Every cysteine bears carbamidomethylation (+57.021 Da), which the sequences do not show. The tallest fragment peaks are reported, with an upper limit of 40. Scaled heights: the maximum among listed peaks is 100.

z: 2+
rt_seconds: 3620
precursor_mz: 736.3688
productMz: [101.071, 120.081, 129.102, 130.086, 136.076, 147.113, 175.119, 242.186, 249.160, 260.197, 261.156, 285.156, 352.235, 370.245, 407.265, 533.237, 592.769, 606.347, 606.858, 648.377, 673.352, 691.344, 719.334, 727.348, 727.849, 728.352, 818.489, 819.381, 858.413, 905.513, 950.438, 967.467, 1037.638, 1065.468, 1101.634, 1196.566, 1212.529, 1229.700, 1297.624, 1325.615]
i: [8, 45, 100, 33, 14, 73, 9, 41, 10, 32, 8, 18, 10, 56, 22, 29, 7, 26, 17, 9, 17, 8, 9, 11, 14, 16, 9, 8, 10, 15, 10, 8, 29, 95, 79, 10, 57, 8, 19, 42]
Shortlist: {"LYREEQMDFLK": 0.99}
Mods: none | Molecular formula: C66H102N16O20S | Theoretical neutral mass: 1470.7177 Da | Mass error: +3.6 ppm | Intensity explained: 64% | Bond coverage: 5 of 10 | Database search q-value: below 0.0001 | Source protein: NADH-quinone oxidoreductase subunit C/D (nuoC, A0A412XXW4) | Taxon: Bacteroides intestinalis | Observed mass: 1470.723 Da | Stretches of unproven order: L1-E5, Q6-M7
Ions assigned:
101.071  imm Q
120.081  imm F
129.102  y(1)-18
130.086  y(1)-17
136.076  imm Y
147.113  y(1)
242.186  y(2)-18
249.160  a(2)
260.197  y(2)
407.265  y(3)
533.237  b(8)^2
691.344  b(5)
727.849  prec-17^2
728.352  prec-17^2 13C
950.438  b(7)
1065.468  b(8)
1212.529  b(9)
1297.624  a(10)
1325.615  b(10)

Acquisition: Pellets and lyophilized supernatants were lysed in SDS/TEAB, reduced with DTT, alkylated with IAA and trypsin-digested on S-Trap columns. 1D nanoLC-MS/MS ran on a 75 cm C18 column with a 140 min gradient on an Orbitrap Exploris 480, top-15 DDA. The digesting enzyme was trypsin. MS/MS on Orbitrap Exploris 480, fragmentation by HCD.